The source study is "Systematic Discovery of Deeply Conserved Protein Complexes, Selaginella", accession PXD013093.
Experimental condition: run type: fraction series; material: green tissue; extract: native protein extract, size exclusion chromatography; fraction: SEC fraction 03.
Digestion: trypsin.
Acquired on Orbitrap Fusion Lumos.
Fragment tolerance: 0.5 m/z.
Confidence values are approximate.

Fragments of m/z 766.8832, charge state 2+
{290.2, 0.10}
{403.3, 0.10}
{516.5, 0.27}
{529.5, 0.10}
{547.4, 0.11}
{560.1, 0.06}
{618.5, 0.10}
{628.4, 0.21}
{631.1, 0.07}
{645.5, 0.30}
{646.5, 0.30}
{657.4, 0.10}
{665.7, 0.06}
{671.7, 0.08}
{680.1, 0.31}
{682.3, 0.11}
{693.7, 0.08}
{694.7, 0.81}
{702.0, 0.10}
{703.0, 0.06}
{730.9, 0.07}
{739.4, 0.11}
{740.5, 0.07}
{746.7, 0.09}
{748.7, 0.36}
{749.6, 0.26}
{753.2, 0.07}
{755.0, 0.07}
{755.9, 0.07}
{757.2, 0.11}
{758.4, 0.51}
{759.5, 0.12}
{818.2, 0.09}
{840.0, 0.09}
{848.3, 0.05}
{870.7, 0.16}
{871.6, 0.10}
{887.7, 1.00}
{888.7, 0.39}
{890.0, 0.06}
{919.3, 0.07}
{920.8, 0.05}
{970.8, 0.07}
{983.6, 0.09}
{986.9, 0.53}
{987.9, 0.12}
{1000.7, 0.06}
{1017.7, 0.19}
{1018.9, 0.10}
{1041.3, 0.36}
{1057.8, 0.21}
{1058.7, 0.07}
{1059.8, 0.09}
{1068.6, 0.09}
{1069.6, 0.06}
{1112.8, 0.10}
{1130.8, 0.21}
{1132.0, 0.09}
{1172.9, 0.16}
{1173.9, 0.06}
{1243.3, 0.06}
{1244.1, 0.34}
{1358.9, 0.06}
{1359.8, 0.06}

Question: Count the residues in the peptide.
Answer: 13 residues.

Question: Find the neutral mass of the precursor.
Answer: 1531.752 Da [(m/z − 1.00728) × 2].

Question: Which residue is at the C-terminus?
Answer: Arginine, i.e. R.

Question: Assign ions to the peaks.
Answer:
887.7 y7
986.9 y8
1244.1 b11
680.1 y11++
646.5 b6
645.5 y5
516.5 y4
628.4 b6-H2O or y5-NH3
1057.8 y9
1130.8 b10
1017.7 b9
1172.9 y10
870.7 b8-H2O or y7-NH3
987.9 y8 13C
547.4 b5
290.2 y2
529.5 b5-H2O or y9++
618.5 a6
403.3 y3
1112.8 b10-H2O
1132.0 b10 13C
1058.7 y9 13C
1173.9 y10 13C
1000.7 b9-NH3

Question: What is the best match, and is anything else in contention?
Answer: SSWDAVELEILDR
Assignment confidence: 99%
Could also be: none found

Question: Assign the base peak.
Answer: What appears at m/z 887.7 is y7, namely the last 7 residues (ELEILDR), charge 1+.